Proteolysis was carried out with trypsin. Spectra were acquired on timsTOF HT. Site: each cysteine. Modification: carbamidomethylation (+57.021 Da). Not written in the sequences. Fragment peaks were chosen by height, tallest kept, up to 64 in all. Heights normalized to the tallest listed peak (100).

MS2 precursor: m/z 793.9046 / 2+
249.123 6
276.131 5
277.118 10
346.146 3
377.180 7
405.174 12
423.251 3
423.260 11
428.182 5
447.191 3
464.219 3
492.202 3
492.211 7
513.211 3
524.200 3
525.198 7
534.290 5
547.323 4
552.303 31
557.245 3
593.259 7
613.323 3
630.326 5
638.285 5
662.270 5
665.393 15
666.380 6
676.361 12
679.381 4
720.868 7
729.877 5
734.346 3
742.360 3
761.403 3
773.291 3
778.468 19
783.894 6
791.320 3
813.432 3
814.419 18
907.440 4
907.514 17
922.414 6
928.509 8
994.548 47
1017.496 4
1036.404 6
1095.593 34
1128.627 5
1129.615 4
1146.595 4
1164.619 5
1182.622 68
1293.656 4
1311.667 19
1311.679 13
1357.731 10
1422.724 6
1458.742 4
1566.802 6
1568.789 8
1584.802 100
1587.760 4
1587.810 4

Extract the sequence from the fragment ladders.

The precursor m/z of 793.9046 at charge 2+ translates to a neutral mass of 1585.795 Da.

Stepping through the y ions from the C-terminus, beginning from water plus a proton (19.018):
y? 423.260: +404.242 = a gap of unknown composition
y? 552.303: +129.043 = E
y? 665.393: +113.090 = L/I
y? 778.468: +113.075 = L/I
y? 907.514: +129.046 = E
y? 994.548: +87.034 = S
y? 1095.593: +101.045 = T
y? 1182.622: +87.029 = S
y? 1311.667: +129.045 = E
y? 1458.742: +147.075 = F
Between the last y ion and the whole peptide (MH+): 128.06 = tentatively Q, or A + G, order unknown

b series | from N-terminus | start H+ (1.007):
b? 276.131: +275.124 = tentatively F + Q, or K + M(+15.99), order unknown
b? 405.174: +129.043 = E
b? 492.211: +87.037 = S
b? 593.259: +101.048 = T
b? 922.414: +329.155 = a gap of unknown composition

These singly charged ions give only part of the sequence: {128.06}FESTSELLE{404.242}. L = Leu or Ile.

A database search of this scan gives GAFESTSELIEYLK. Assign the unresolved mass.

128.06 Da is GA, whose residues add up to 128.059.
404.242 Da is YLK, whose residues add up to 404.242.
Calculated mass 1585.788 Da; observed 1585.795 Da.

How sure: firm
Marked peaks: y10 at 1182.622; y8 at 994.548; y9 at 1095.593; y4 at 552.303; y6 at 778.468; y11 at 1311.667; y7 at 907.514; y5 at 665.393; b4 at 405.174; y3 at 423.260; internal-FE at 277.118; y12-H2O++ at 720.868; b6 at 593.259; b5 at 492.211; a4 at 377.180; internal-FE-CO at 249.123; b9 at 922.414; b7-H2O at 662.270; y4-H2O at 534.290; y10-H2O at 1164.619; y12++ at 729.877; b3 at 276.131; y12 at 1458.742; y11-H2O at 1293.656; b10-H2O at 1017.496; b8-H2O at 791.320